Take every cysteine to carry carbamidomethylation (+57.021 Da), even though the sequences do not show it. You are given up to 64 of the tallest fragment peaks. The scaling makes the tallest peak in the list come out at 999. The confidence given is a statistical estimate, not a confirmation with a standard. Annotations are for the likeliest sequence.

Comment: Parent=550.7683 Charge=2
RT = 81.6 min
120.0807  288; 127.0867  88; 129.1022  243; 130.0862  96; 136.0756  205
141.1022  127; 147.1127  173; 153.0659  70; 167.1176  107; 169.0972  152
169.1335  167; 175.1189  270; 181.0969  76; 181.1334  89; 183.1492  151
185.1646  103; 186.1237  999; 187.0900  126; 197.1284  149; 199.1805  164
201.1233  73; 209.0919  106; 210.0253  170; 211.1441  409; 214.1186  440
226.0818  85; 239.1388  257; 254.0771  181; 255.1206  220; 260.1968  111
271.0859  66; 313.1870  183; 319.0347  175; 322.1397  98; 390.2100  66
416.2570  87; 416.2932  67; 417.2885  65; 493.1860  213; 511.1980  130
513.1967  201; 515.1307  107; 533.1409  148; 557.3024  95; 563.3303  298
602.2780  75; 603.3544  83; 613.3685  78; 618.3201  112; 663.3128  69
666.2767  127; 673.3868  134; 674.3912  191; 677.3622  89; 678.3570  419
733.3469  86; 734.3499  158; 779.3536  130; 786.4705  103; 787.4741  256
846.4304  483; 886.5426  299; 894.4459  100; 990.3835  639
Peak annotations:
* 147.1127 = y1 +K
* 666.2767 = y6
* 779.3536 = y7 +L
* 209.0919 = b2 +(pyro)-QP
* 129.1022 = y1-H2O
* 130.0862 = y1-NH3
* 201.1233 = y2-NH3
* 602.2780 = y6-CH4SO
* 181.0969 = a2
Interpretation: (pyro)-QPILDAM(ox)DAK [fairly high, 90%]
Modified residues: cyclisation to pyroglutamate on the N-terminus and oxidation on M7; Molecular formula: C47H77N11O17S; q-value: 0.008; Taxon: Homo sapiens; Measured neutral mass: 1099.522 Da; Residues the ladder does not order: Q1-P2, D5-A9

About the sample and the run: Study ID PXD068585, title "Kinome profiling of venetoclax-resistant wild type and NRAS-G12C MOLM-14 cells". This one is from Homo sapiens. Conditions of this sample: strain: MOLM-14; material: cells; genotype: NRAS G12C; extract: multiplexed kinase inhibitor bead enrichment. The protein sample was treated with trypsin for digestion. MS instrument: Q Exactive HF | fragmentation: HCD.